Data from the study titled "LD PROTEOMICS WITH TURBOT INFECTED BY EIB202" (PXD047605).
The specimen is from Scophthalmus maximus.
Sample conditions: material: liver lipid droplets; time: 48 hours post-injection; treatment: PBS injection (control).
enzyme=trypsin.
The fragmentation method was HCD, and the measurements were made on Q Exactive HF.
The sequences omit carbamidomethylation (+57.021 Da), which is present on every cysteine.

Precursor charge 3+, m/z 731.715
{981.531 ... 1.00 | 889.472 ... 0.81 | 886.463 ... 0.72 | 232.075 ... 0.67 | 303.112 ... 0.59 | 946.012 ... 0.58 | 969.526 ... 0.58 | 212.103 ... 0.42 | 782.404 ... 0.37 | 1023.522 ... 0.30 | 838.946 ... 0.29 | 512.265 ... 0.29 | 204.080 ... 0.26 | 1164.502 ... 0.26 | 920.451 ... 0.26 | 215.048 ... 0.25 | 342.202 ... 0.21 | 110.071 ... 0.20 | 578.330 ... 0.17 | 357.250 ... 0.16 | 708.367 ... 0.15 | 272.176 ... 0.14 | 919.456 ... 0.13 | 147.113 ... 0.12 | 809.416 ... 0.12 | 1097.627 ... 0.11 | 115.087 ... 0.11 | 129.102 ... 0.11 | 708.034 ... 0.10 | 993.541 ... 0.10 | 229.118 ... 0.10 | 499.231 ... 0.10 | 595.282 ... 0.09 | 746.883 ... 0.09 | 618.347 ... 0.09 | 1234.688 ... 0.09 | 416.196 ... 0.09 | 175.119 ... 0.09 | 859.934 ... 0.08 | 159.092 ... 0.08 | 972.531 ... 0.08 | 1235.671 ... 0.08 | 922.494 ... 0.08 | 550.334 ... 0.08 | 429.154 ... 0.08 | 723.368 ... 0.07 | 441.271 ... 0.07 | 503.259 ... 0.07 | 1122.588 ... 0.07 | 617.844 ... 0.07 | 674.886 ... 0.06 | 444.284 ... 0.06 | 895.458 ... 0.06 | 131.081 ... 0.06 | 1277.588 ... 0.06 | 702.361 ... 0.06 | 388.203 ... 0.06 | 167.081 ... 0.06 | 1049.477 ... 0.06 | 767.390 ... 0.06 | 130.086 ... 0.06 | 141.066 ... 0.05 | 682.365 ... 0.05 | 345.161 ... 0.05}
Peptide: ACALTIAEEHKPGEELSPLK
Certainty: confident
Chemical formula: C95H157N25O32S
Theoretical neutral mass: 2192.1147 Da
Share of listed intensity explained: 58%
Bond coverage: 14 of 19
Source protein: Succinate dehydrogenase [ubiquinone] flavoprotein subunit, mitochondrial (sdha, A0A8D3BMB4)
Residues: 468-487
Organism: Scophthalmus maximus
Observed mass: 2192.123 Da
Residues whose order the peaks leave open: P12-L16, P18-L19
Identified fragments: 110.071: immonium H | 129.102: y1-H2O+ | 130.086: y1-NH3+ | 147.113: y1+ | 204.080: a2+ | 232.075: b2+ | 303.112: b3+ | 345.161: int(CAL) | 357.250: y3+ | 388.203: a4+ | 416.196: b4+ | 444.284: y4+ | 499.231: b5-H2O+ | 617.844: y11++ | 618.347: y11++ isotope | 682.365: y12++ | 708.034: y19+++ | 708.367: y19+++ isotope | 746.883: y13++ | 782.404: y14++ | 838.946: y15++ | 889.472: y16++ | 946.012: y17++ | 969.526: y9+ | 972.531: y18-H2O++ | 981.531: y18++ | 1097.627: y10+ | 1234.688: y11+
Probable co-eluting peptide: DLLVHPVTEEGVR, charge 2, m/z 732.40; its peaks: 175.119: y1+ | 229.118: b2+ | 342.202: b3+ | 441.271: b4+ | 578.330: b5+ | 886.463: y8+ | 1023.522: y9+ | 1122.588: y10+ | 1235.671: y11+